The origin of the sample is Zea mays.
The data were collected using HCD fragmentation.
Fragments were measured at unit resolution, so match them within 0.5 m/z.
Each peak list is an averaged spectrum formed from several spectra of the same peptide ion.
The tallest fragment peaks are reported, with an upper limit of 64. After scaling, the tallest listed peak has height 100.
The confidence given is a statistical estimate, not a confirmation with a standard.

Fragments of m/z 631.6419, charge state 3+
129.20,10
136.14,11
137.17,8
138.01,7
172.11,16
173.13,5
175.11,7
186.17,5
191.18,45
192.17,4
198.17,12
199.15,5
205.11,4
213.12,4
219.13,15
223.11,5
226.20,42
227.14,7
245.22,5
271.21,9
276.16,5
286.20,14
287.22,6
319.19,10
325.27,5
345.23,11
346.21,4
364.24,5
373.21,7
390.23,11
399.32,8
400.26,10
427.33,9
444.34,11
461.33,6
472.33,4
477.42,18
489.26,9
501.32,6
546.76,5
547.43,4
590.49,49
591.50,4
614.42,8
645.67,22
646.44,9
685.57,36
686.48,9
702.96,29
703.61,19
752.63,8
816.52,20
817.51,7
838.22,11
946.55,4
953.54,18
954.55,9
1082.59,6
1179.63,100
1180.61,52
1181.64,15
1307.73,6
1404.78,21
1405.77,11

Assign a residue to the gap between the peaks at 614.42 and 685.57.
The peaks are 71.15 apart, matching alanine (A) with residue mass 71.04.

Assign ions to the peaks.
175.11 y1
501.32 y3
614.42 y4
685.57 y5
816.52 y6
953.54 y7
477.42 y7²⁺
1082.59 y8
1179.63 y9
590.49 y9²⁺
1307.73 y10
1404.78 y11
702.96 y11²⁺
752.63 y12²⁺
838.22 y14²⁺
219.13 b2
276.16 b3
390.23 b4
489.26 b5
245.22 b5²⁺
373.21 b4-NH3
472.33 b5-NH3
191.18 a2
461.33 a5
136.14 imm(Y)
686.48 y5 isotope
817.51 y6 isotope
954.55 y7 isotope
1180.61 y9 isotope
1405.77 y11 isotope

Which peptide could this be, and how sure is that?
AFGNVPQPEHMALYYR
ID confidence: 99%
Other candidates: nothing close

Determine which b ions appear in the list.
b2, b3, b4 and b5.

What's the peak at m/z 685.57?
Peak m/z 685.57 -> y5: the last 5 residues (ALYYR), charge 1+.

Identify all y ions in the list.
y1, y3, y4, y5, y6, y7, y8, y9, y10, y11, y12 and y14.

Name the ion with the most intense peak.
The signal at m/z 1179.63 is annotated y9: the last 9 residues (PEHMALYYR), charge 1+.